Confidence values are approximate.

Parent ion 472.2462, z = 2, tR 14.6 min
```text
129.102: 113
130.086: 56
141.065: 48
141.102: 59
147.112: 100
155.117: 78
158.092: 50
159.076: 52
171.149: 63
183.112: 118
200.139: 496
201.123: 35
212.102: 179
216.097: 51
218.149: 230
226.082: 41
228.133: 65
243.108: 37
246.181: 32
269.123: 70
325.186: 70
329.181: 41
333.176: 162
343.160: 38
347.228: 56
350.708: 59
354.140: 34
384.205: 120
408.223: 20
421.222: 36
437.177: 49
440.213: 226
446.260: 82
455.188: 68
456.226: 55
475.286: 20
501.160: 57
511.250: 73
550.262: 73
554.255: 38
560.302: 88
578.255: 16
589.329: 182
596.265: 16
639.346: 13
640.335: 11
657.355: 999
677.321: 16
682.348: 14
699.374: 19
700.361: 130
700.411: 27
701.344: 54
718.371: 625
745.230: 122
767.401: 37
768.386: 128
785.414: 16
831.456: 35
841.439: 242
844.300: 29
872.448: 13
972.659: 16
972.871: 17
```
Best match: ASQPNIDAK
Confidence: firm
Modifications: none
Molecular formula: C39H66N12O15
Calculated monoisotopic mass: 942.4771 Da
Precursor error: +0.8 ppm
Intensity explained: 53%
Cleavages seen: 8 of 8
Observed mass: 942.478 Da
Order not shown by the fragments: none
Peaks accounted for:
m/z 657.36: y6
m/z 200.14: y2-18
m/z 218.15: y2
m/z 440.21: internal-PNID
m/z 333.18: y3
m/z 768.39: y7-17
m/z 384.21: y7-18^2
m/z 129.10: y1-18
m/z 147.11: y1
m/z 560.30: y5
m/z 446.26: y4
m/z 511.25: internal-PNIDA
m/z 269.12: b3-18
m/z 325.19: internal-PNI
m/z 130.09: y1-17
m/z 159.08: b2
m/z 141.07: b2-18
m/z 329.18: y6^2
m/z 343.16: internal-NID
m/z 767.40: y7-18
m/z 201.12: y2-17
m/z 785.41: y7
m/z 872.45: y8
m/z 639.35: y6-18

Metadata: Sample from Spironucleus salmonicida. Conditions of this sample: extract: native anti-HA co-immunoprecipitation eluate. Digestion enzyme: trypsin. The instrument in this experiment was Orbitrap Fusion Lumos.